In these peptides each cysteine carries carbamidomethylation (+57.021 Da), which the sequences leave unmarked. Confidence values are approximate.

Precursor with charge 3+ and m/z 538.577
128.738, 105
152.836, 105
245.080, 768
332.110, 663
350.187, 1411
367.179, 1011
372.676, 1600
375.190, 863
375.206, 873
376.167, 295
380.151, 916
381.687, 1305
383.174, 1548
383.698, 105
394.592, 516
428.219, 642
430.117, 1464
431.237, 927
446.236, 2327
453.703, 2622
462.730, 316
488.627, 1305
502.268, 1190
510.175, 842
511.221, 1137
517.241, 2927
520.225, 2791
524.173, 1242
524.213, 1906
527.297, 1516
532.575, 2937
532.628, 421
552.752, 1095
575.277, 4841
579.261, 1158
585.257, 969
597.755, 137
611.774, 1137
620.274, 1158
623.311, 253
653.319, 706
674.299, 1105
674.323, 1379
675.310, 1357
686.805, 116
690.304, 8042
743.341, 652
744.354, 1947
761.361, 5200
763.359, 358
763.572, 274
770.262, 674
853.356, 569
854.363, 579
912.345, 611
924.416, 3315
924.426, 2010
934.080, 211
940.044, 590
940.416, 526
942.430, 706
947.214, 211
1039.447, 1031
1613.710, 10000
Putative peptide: LRGAEM[+15.9949]SYDEAEAR, almost certain
Mods: oxidation on M6
Backbone bonds with an ion: 7 of 13
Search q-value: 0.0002
Measured neutral mass: 1612.709 Da
Peaks accounted for: b7-NH3++ 372.676, y3+ 375.206, y4-H2O+ 428.219, y4+ 446.236, b8-H2O++ 453.703, b9-H2O++ 511.221, b9++ 520.225, b5+ 527.297, precursor-H2O+++ 532.575, y5+ 575.277, b11++ 620.274, b6+ 674.323, y6+ 690.304, b7-H2O+ 743.341, b7+ 761.361, y7+ 853.356, y7+ isotope 854.363, b8+ 924.426, y8+ 940.416, b9+ 1039.447

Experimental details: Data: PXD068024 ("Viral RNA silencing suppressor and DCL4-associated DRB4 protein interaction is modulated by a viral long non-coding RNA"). The biological source of the sample is Nicotiana benthamiana. Sample conditions: material: leaf; treatment: TurboID-EYFP-p14 (bait); extract: streptavidin enrichment of biotinylated proteins; dose: 200 µM biotin; time: 40 h post-infiltration plus 6 h biotin; method: timsTOF Pro 2, DDA. The protease used was trypsin.